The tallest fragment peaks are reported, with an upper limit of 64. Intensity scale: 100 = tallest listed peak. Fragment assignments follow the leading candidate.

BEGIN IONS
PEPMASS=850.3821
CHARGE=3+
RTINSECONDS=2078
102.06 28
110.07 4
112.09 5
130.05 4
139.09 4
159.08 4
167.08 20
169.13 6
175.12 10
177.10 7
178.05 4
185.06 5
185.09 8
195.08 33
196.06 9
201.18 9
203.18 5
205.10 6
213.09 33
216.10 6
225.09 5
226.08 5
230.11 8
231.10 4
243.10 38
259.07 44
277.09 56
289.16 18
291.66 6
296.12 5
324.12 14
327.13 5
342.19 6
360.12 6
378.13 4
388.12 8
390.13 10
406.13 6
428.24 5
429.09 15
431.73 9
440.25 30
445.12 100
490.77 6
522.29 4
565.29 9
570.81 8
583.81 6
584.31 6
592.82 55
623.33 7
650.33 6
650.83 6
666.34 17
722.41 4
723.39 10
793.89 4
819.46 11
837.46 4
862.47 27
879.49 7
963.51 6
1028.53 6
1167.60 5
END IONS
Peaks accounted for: 175.12 = y1 +R, 289.16 = y3 +GG, 291.66 = y5^2 +HR, 342.19 = y6^2 +T, 879.49 = y8 +PV, 440.25 = y8^2, 490.77 = y9^2 +T, 592.82 = y11^2 +GF, 650.33 = y12^2 +D, 793.89 = y15^2 +GTE, 243.10 = b2 +(+42.01)-AE, 390.13 = b3 +M(+15.99), 428.24 = y4-17, 565.29 = y5-17, 666.34 = y6-17, 862.47 = y8-17, 431.73 = y8-17^2, 963.51 = y9-17, 1167.60 = y11-17, 583.81 = y11-18^2, 584.31 = y11-17^2, 225.09 = b2-18, 360.12 = internal-M(+15.99)ET-18, 378.13 = internal-M(+15.99)ET, 388.12 = internal-EM(+15.99)E-18, 406.13 = internal-EM(+15.99)E, 102.06 = imm E, 110.07 = imm H, 112.09 = imm R-17, 650.83 = y12^2 M+1
Likeliest peptide: (+42.01)-AEM(+15.99)ETQNTGTEDGFTPVTHRGGR - secure, 99%
Modifications: acetylation on the N-terminus and oxidation on M3
Calculated monoisotopic mass: 2548.1248 Da
Intensity explained: 43%
Backbone bonds with an ion: 11 of 22

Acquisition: Taxonomy: Rattus rattus. Rat INS-1E insulinoma cells were treated with palmitate or thapsigargin over a time course (0, 4, 16, 24 h) in biological duplicate, each set labelled with iTRAQ 8-plex. The study maps the beta-cell proteome response to lipotoxicity and ER stress. Digestion protease: trypsin. The fragmentation method was HCD, and the measurements were made on LTQ Orbitrap Velos.